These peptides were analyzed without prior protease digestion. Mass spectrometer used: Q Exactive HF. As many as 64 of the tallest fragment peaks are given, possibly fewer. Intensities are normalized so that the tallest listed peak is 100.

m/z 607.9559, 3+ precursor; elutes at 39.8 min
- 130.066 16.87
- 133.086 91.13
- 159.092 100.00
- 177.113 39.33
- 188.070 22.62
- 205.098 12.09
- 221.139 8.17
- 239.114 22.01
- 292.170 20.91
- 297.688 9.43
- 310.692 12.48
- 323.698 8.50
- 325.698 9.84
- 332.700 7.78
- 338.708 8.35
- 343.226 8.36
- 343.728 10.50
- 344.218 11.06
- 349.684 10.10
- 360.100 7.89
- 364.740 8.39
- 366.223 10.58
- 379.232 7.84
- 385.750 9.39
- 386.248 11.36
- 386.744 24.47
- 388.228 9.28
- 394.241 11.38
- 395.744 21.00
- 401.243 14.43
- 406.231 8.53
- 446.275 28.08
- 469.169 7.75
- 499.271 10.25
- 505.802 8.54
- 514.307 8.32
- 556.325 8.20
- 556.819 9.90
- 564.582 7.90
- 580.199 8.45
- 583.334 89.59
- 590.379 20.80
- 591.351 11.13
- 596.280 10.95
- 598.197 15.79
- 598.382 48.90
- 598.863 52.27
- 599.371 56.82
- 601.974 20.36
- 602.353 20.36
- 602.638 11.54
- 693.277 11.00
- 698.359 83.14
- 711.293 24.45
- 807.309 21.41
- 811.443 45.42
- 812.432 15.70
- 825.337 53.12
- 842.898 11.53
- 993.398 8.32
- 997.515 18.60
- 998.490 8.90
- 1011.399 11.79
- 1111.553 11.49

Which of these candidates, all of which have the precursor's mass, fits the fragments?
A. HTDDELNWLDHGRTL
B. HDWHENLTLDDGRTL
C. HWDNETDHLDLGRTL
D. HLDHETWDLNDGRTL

A (HTDDELNWLDHGRTL). Matched b and y ion counts: 16 for A, 2 for B, 3 for C and 2 for D.

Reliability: 0.99
Ions assigned: 446.275 is y4; 583.334 is y5; 292.170 is y5++; 698.359 is y6; 349.684 is y6++; 811.443 is y7; 406.231 is y7++; 997.515 is y8; 499.271 is y8++; 1111.553 is y9; 842.898 is y14++; 239.114 is b2; 469.169 is b4; 711.293 is b6; 825.337 is b7; 1011.399 is b8; 580.199 is b5-H2O; 693.277 is b6-H2O; 993.398 is b8-H2O; 159.092 is immonium W